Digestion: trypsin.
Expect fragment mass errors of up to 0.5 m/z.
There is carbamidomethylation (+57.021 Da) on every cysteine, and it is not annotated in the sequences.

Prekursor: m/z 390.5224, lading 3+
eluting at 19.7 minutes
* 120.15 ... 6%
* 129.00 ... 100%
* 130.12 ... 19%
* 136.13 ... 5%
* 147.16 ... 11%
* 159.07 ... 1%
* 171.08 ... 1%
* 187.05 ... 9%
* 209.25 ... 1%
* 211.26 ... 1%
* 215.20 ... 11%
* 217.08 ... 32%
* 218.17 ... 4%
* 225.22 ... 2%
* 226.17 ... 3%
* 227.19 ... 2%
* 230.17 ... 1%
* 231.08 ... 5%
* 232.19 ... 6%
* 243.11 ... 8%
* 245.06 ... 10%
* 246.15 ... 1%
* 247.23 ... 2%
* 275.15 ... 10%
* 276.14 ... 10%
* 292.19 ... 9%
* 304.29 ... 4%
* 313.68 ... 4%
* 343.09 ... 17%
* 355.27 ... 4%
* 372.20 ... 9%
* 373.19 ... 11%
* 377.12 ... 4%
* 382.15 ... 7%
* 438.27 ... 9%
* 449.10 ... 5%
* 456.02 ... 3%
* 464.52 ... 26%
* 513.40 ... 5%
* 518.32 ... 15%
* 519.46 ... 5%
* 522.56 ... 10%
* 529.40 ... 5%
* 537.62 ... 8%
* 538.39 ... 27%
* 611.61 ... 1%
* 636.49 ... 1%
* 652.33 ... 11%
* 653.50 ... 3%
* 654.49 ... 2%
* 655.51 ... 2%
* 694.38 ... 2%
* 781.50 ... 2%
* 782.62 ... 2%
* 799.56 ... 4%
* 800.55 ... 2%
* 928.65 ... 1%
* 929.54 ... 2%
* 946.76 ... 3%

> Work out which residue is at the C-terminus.
K, that is, lysine.

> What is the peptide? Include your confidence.
GALM[Oxidation]SSFSPEK (almost certain)

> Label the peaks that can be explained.
120.15 = imm F, 129.00 = b2, 147.16 = y1, 187.05 = y3++, 276.14 = y2, 304.29 = y5++, 355.27 = y3-H2O, 373.19 = y3, 382.15 = y7-H2O++, 464.52 = y8++, 694.38 = y6

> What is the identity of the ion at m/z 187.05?
m/z 187.05 is assigned as y3++, that is, the last 3 residues (PEK), charge 2+.

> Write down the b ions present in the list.
b2.

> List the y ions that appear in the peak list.
y1, y2, y3, y5, y6 and y8.

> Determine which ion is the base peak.
The peak at m/z 129.00 comes from b2, that is, the first 2 residues (GA), charge 1+.